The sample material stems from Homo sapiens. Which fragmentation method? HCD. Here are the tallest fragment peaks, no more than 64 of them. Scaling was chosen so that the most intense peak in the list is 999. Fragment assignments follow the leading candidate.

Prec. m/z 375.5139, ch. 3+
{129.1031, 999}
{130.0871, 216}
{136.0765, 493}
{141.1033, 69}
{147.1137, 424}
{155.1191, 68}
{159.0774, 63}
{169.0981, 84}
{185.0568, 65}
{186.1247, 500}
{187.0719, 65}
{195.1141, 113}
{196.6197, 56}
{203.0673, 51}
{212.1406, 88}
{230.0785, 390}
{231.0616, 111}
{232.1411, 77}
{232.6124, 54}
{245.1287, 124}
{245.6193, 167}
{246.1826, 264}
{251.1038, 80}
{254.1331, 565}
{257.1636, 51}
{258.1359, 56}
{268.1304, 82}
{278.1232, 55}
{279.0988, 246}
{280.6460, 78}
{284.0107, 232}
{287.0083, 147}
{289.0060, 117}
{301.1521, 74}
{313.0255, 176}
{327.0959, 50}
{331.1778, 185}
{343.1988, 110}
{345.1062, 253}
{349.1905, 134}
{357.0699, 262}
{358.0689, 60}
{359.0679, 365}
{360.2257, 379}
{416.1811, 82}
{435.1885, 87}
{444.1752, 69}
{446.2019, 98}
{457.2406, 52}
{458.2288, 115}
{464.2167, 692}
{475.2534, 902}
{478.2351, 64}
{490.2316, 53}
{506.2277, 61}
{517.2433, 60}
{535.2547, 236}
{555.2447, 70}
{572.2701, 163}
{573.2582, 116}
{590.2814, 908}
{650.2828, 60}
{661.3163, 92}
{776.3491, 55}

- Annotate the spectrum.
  {"147.1137": "y_1", "246.1826": "y_2", "360.2257": "y_3", "475.2534": "y_4", "590.2814": "y_5", "661.3163": "y_6", "776.3491": "y_7", "186.1247": "b_2", "349.1905": "b_3", "464.2167": "b_4", "232.6124": "b_4^2", "535.2547": "b_5", "268.1304": "b_5^2", "650.2828": "b_6", "129.1031": "y_1-H2O", "130.0871": "y_1-NH3", "343.1988": "y_3-NH3", "457.2406": "y_4-H2O", "458.2288": "y_4-NH3", "572.2701": "y_5-H2O", "573.2582": "y_5-NH3", "169.0981": "b_2-NH3", "331.1778": "b_3-H2O", "446.2019": "b_4-H2O", "517.2433": "b_5-H2O", "159.0774": "internal-DA-CO", "187.0719": "internal-DA", "203.0673": "internal-DD-CO", "230.0785": "internal-DN", "231.0616": "internal-DD", "251.1038": "internal-YD-CO", "279.0988": "internal-YD", "345.1062": "internal-DDN", "444.1752": "internal-DDNV", "478.2351": "internal-KYDA", "136.0765": "Imm-Y"}

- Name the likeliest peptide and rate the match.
  GKYDADDNVK, secure, 99%